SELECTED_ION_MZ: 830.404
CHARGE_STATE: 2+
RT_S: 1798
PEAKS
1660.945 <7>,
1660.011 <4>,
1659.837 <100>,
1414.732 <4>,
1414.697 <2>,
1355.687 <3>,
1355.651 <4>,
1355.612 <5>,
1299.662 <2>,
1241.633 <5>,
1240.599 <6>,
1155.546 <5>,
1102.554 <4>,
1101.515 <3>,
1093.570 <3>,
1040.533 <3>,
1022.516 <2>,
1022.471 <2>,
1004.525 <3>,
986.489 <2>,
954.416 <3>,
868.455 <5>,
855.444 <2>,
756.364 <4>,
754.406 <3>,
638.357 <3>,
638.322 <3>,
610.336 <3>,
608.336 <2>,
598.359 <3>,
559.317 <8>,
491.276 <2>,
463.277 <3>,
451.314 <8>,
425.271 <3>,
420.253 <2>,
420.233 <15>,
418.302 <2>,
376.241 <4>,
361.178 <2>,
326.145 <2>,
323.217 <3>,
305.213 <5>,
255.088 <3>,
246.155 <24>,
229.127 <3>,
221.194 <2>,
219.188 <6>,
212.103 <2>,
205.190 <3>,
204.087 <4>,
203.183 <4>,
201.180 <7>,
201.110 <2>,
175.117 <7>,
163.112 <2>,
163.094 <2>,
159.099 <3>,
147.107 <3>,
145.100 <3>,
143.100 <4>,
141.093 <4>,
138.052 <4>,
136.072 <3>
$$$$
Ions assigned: 175.117: y1 | 229.127: y2-NH3 | 246.155: y2 | 305.213: cleaved tag | 361.178: y3 | 420.233: b1 | 463.277: a2 | 491.276: b2 | 559.317: y5 | 638.357: b3 | 986.489: b7 | 1022.471: y10 | 1101.515: b8 | 1240.599: y12 | 1299.662: b10 | 1414.697: b11
Candidates, best first: {"[iTRAQ8plex]-DAFSGFGDVVDAR": "very strong"}
Modified residues: an iTRAQ 8-plex tag on the N-terminus
Molecular formula: C66[13C]7H110N19[15N]O24
Monoisotopic mass: 1658.8207 Da
Intensity explained: 25%
Bonds covered: 8 of 12
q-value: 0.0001
Measured neutral mass: 1658.793 Da

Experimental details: The sample was taken from Arachis hypogaea. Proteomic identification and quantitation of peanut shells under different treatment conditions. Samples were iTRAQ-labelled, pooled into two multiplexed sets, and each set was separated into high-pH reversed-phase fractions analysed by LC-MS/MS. The protease used was trypsin. Source instrument: TripleTOF 5600.